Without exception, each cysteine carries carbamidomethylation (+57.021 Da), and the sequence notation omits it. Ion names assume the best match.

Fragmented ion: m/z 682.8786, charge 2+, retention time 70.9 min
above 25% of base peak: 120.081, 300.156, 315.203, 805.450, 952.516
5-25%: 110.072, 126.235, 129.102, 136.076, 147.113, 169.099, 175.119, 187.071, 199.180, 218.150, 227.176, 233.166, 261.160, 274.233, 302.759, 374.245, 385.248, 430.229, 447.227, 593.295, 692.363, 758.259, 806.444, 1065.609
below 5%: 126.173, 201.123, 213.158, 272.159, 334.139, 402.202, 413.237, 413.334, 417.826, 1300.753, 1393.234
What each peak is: y3 = 315.203; b3 = 300.156; y8 = 952.516; immonium F = 120.081; y7 = 805.450; y5 = 593.295; y6 = 692.363; int IF = 261.160; immonium Y = 136.076; y1 = 147.113; int IF-CO = 233.166; int II-CO = 199.180; y1-H2O = 129.102; y4 = 430.229; y9 = 1065.609; y2 = 218.150; int IIF = 374.245; int II = 227.176; b2 = 187.071; a4 = 385.248; int PA = 169.099; a3 = 272.159; y2-NH3 = 201.123; b4 = 413.237
Suggested sequence: ADIIFLVYDPAK
Certainty: very high
Modifications: none
Molecular formula: C66H101N13O18
Calculated monoisotopic mass: 1363.7388 Da
Cleavages seen: 10 of 11
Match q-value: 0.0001
Order taken from the database: A1-D2

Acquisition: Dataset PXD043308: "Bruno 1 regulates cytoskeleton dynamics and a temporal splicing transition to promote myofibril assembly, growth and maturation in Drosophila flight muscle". Sampled organism(s): Drosophila melanogaster. Dissected flight muscle (30 flies per sample) processed with iST kit (trypsin); peptides separated on 25 cm C18 nanoLC column, 100 min gradient; Q Exactive HF, data-dependent top-10 acquisition, label-free. Experimental condition: material: flight muscle. The protein sample was treated with trypsin for digestion. Which instrument and fragmentation? Q Exactive HF and HCD.